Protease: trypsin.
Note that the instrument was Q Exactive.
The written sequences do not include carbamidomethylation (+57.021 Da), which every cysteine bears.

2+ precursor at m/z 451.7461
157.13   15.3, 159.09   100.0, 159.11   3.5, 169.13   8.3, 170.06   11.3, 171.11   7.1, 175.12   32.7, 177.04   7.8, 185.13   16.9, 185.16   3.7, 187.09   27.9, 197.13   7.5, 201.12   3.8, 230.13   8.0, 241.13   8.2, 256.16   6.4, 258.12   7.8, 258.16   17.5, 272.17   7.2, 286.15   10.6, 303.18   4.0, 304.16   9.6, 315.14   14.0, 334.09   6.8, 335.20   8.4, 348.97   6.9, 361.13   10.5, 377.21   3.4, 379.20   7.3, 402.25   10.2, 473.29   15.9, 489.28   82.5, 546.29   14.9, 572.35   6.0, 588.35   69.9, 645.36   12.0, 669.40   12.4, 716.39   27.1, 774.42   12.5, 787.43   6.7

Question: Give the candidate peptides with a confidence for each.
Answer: GAWVSVQR
Confidence: 99%

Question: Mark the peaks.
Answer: 175.12 y1, 303.18 y2, 402.25 y3, 489.28 y4, 588.35 y5, 774.42 y6, 315.14 b3, 286.15 y2-NH3, 379.20 y6-NH3(2+), 230.13 int(AW-CO), 258.12 int(AW), 159.09 imm(W)
Another precursor seems to contribute: LAAVLEER (2+), giving 185.13 b2, 256.16 b3, 304.16 y2, 546.29 y4, 645.36 y5, 716.39 y6, 787.43 y7